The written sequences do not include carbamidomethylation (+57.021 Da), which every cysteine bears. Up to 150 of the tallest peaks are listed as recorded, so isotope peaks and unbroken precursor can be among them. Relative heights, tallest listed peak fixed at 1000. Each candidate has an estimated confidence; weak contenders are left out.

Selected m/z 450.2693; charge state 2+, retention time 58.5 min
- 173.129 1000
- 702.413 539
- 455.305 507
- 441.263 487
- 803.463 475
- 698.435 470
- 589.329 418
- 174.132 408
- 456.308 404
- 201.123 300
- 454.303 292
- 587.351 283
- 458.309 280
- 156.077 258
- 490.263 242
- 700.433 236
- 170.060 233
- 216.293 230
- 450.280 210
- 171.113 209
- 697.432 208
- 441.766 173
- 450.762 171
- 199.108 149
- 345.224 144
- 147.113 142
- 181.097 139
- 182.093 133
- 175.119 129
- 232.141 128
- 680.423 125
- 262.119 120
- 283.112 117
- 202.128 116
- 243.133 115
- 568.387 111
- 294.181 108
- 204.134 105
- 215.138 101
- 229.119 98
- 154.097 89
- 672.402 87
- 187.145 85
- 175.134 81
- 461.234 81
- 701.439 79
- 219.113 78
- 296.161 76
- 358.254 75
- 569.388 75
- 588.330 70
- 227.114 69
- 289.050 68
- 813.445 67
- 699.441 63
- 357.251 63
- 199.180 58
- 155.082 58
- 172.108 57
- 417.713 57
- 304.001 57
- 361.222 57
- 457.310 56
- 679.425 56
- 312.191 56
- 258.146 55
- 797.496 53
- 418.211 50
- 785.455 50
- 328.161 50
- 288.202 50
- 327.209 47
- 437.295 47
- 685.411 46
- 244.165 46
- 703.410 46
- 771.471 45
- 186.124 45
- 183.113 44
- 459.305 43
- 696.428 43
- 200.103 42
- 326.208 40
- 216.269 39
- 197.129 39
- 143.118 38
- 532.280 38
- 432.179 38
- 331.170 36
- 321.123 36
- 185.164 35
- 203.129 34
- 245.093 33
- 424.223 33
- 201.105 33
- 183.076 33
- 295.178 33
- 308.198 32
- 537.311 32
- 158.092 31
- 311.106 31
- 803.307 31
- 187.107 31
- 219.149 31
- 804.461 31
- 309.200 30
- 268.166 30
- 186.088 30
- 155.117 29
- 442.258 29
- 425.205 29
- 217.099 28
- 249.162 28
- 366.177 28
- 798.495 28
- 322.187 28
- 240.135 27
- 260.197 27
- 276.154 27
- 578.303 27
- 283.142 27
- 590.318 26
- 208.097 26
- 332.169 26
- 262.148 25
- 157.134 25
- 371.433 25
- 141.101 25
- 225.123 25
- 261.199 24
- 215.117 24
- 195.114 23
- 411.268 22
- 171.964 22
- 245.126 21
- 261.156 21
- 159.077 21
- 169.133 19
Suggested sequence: QALELLGR (very high)
Modifications: none
Formula: C39H70N12O12
Theoretical neutral mass: 898.5236 Da
Intensity explained: 18%
Protein: Phosphatidylinositol 3-kinase catalytic subunit type 3 (PIK3C3, A0AAA9THW9)
Measured neutral mass: 898.524 Da
Order not shown by the fragments: none
Annotation: 441.263 prec-18^2, 587.351 y5, 458.309 y4, 700.433 y6, 441.766 prec-18^2 M+1, 345.224 y3, 182.093 b2-18, 175.119 y1, 232.141 y2, 294.181 y5^2, 701.439 y6 M+1, 296.161 b3-17, 172.108 a2, 771.471 y7, 200.103 b2, 424.223 b4-18, 183.076 b2-17, 295.178 b3-18, 158.092 y1-17, 425.205 b4-17

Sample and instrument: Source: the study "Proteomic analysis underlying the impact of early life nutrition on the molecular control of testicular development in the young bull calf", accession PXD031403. Species: Bos taurus. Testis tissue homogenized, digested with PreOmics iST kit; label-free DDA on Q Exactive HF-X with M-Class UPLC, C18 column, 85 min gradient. Sample conditions: material: testes parenchyma. Digest: trypsin. Fragmentation was done with HCD.